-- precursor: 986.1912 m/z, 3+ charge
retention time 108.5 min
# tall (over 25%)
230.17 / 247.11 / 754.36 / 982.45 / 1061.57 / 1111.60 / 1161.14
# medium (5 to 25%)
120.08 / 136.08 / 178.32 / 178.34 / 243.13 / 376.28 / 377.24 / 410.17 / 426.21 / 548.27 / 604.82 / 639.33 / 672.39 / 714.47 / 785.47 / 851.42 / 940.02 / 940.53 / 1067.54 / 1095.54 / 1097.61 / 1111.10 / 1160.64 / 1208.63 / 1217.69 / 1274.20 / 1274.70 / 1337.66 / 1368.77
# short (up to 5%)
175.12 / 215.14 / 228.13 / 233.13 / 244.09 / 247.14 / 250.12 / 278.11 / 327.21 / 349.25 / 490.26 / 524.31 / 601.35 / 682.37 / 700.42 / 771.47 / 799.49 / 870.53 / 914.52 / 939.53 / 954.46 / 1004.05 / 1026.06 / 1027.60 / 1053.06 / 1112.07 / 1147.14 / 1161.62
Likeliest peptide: (+229.16)-FFDDPMLLELAK(+229.16)QDVVLNYPM
Certainty: 0.99
Modifications: a TMT 6/10/11-plex tag on the N-terminus and a TMT 6/10/11-plex tag on K12
Chemical formula: C132[13C]8H216N26[15N]2O37S2
Error: -0.5 ppm
Intensity explained: 78%
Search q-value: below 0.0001
Protein: 116 kDa U5 small nuclear ribonucleoprotein component (EFTUD2, Q15029)
Residues: 952-972
Organism: Homo sapiens
Precursor neutral mass: 2955.552 Da
Peak annotations: imm. F 120.08 | imm. Y 136.08 | LE-CO internal 215.14 | LN internal 228.13 | cleaved tag 230.17 | LE internal 243.13 | QD internal 244.09 | y_2 247.11 | NY-CO internal 250.12 | NY internal 278.11 | VLN internal 327.21 | a_1 349.25 | b_1 377.24 | y_3 410.17 | b_2 524.31 | K(+229.16)QD internal 601.35 | b_3 639.33 | AK(+229.16)QD internal 672.39 | K(+229.16)QDV internal 700.42 | b_4 754.36 | b_5 851.42 | b_12^2+ 940.02 | b_12^2+ iso1 940.53 | a_6 954.46 | b_6 982.45 | b_13^2+ 1004.05 | b_14-NH3^2+ 1053.06 | b_14^2+ 1061.57 | a_7 1067.54 | b_7 1095.54 | b_15^2+ 1111.10 | b_15^2+ iso1 1111.60 | b_16^2+ 1160.64 | b_16^2+ iso1 1161.14 | b_8 1208.63 | b_18^2+ 1274.20 | b_18^2+ iso1 1274.70 | b_9 1337.66

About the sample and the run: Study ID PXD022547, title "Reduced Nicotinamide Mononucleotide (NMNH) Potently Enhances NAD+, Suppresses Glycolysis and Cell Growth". The biological source of the sample is Homo sapiens. Sample conditions: material: cultured cells. Protease for the digest: trypsin. Spectra were acquired by HCD fragmentation; the instrument was Orbitrap Fusion Lumos.